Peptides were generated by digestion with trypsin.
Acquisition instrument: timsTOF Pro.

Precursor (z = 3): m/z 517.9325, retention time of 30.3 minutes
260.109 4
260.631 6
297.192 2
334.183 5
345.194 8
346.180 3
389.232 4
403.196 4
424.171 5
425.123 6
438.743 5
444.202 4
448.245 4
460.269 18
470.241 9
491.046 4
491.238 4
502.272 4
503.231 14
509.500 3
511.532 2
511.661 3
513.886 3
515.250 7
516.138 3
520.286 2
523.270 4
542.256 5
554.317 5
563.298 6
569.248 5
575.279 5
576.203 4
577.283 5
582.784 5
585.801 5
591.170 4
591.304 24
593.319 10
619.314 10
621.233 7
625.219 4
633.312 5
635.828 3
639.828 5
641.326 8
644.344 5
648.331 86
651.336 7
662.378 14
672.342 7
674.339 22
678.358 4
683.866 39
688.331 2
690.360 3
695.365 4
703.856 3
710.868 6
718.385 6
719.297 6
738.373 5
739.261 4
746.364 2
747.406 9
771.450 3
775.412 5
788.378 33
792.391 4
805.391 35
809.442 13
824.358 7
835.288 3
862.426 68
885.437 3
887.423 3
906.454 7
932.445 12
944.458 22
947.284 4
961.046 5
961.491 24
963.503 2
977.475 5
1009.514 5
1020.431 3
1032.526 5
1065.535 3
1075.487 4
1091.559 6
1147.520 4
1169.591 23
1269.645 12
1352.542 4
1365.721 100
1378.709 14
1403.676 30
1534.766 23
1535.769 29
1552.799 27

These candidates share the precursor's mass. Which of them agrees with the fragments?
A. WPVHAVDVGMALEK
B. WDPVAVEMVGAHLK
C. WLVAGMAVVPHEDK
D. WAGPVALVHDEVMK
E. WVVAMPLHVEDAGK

A
Matches (b and y ions) = 13 for A, 1 for B, 2 for C, 1 for D and 1 for E.

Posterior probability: 99%
Matched peaks: 1365.721 -> y13; 648.331 -> y6; 862.426 -> y8; 805.391 -> b7; 591.304 -> b5; 961.491 -> b9; 1169.591 -> y11; 674.339 -> y13-H2O^2; 944.458 -> y9-NH3; 460.269 -> y4; 619.314 -> PVHAVD internal; 747.406 -> y7; 672.342 -> b6-H2O; 260.631 -> b4^2; 1032.526 -> y10; 334.183 -> PVH internal; 403.196 -> b7^2; 389.232 -> y3; 690.360 -> b6